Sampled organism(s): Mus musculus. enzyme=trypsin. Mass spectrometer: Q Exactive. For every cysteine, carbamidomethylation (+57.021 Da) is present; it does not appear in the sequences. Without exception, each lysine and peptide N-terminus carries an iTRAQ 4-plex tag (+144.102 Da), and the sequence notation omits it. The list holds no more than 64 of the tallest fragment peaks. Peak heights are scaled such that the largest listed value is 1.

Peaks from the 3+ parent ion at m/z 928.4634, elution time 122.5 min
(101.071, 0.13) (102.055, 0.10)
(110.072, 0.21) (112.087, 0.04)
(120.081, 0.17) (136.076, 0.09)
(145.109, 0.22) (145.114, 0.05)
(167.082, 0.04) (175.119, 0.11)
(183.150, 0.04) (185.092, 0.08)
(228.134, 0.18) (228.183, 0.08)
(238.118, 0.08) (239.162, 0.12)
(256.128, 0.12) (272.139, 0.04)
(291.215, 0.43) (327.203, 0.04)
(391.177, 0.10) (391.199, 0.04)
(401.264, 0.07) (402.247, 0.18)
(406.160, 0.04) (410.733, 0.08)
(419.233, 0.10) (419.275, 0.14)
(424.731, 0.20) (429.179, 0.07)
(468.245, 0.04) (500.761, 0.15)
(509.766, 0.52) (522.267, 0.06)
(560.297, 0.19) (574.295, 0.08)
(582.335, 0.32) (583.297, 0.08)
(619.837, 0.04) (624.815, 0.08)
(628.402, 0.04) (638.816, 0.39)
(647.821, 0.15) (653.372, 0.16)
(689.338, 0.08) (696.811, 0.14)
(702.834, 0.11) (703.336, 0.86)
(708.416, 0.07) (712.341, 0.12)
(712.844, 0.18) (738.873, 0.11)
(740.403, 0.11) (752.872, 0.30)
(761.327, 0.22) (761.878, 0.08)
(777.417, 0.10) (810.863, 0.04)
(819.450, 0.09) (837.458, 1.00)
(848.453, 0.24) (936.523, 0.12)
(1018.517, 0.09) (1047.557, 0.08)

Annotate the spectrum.
mz,ion
101.071,Q immonium
102.055,E immonium
120.081,F immonium
136.076,Y immonium
145.109,cleaved tag
167.082,int(PS-H2O)
185.092,int(PS)
228.134,int(VQ)
238.118,int(PSA-H2O)
256.128,int(PSA)
291.215,y1
327.203,int(VVQ)
391.177,b2
401.264,y2-H2O
402.247,y2-NH3
406.160,int(FEE)
419.233,y6++
419.275,y2
424.731,b5++
468.245,b6++
509.766,b7-H3PO4++
582.335,y3
583.297,b8-H3PO4++
647.821,b9-H3PO4++
653.372,y4
696.811,b9++
712.341,b10-H3PO4++
712.844,b10-H3PO4++ isotope
740.403,y5
761.327,b10++
761.878,b11-H3PO4++
777.417,b4
810.863,b11++
819.450,y6-H2O
837.458,y6
848.453,b5
936.523,y7
1018.517,b7-H3PO4
1047.557,y8-NH3

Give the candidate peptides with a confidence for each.
MDKNAST[+79.9663]FEEVVQVPSAYQK
Estimated probability: 0.90
Alternatives: MDKNAS[+79.9663]TFEEVVQVPSAYQK (0.10)
The doubt is over which residue is modified.

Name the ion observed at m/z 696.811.
At m/z 696.811 the ion is b9++, which denotes the first 9 residues (MDKNASTFE), charge 2+.